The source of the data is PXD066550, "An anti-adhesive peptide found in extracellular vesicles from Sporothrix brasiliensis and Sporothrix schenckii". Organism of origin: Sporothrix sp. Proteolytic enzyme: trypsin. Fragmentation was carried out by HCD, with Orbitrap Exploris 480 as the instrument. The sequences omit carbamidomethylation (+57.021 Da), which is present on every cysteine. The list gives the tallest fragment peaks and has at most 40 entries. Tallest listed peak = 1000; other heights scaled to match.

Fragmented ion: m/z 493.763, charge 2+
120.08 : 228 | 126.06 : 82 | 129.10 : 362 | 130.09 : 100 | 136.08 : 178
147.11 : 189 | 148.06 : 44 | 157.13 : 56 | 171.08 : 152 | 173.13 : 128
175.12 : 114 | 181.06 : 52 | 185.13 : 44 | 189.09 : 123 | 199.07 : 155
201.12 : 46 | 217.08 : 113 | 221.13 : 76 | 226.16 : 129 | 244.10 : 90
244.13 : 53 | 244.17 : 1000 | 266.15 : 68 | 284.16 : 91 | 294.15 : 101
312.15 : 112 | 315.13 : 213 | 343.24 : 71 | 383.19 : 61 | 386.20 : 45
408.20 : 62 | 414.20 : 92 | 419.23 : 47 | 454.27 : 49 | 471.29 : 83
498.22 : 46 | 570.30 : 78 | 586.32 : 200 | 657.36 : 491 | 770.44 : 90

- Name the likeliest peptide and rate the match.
  ESIADQVPK
Conf.: confident, 99%

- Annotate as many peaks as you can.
  147.11 y1 +K, 244.17 y2 +P, 343.24 y3 +V, 471.29 y4 +Q, 586.32 y5 +D, 657.36 y6 +A, 770.44 y7 +I, 217.08 b2 +ES, 129.10 y1-H2O, 130.09 y1-NH3, 226.16 y2-H2O, 454.27 y4-NH3, 199.07 b2-H2O, 312.15 b3-H2O, 383.19 b4-H2O, 498.22 b5-H2O, 189.09 a2, 157.13 IA-CO internal, 173.13 SI-CO internal, 185.13 IA internal, 201.12 SI internal, 315.13 ADQ internal, 414.20 ADQV internal

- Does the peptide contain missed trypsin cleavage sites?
  No site was missed.

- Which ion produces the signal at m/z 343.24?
  m/z 343.24: y3, the last 3 residues (VPK), charge 1+.